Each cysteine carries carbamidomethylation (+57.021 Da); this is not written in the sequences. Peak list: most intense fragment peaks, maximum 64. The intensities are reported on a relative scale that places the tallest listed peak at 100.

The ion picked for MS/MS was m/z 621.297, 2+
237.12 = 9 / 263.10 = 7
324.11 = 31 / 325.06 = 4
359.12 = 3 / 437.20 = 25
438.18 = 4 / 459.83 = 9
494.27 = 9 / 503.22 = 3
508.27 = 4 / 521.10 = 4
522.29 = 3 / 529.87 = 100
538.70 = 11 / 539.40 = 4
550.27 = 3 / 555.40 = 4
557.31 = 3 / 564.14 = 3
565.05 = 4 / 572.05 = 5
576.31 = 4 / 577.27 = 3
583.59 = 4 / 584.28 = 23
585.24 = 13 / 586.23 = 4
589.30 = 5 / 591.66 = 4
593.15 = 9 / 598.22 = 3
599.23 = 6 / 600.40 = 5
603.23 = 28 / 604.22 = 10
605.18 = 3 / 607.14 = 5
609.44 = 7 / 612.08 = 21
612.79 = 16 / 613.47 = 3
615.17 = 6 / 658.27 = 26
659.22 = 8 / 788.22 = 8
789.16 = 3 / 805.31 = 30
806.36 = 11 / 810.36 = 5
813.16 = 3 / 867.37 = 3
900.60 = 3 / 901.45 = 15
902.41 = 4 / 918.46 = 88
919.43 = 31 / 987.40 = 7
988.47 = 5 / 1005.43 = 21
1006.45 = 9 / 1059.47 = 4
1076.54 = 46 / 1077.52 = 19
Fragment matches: 237.12: y2, 324.11: y3, 437.20: y4, 584.28: y5, 810.36: y7, 867.37: y8, 658.27: b6, 805.31: b7, 918.46: b8, 1005.43: b9, 1076.54: b10, 788.22: b7-NH3, 901.45: b8-NH3, 987.40: b9-H2O, 1059.47: b10-NH3, 612.08: p-H2O++, 438.18: y4 13C, 659.22: b6 13C, 789.16: b7-NH3 13C, 806.36: b7 13C, 902.41: b8-NH3 13C, 919.43: b8 13C, 1006.45: b9 13C, 1077.52: b10 13C
Suggested sequence: LNM[Oxidation]GPEFLSAF [firm]
Bonds covered: 7 of 10
Measured neutral mass: 1240.579 Da
Termini: one end was not made by the enzyme
Residues whose order the peaks leave open: L1-M3, P5-E6

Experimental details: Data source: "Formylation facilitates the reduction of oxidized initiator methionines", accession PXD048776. Sample: Escherichia coli. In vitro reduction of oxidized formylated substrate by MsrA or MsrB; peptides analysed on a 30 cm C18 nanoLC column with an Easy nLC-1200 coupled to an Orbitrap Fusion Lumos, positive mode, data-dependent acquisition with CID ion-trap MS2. The digest was prepared with trypsin. How were the ions fragmented? By CID. Fragment m/z values are accurate only to about 0.5.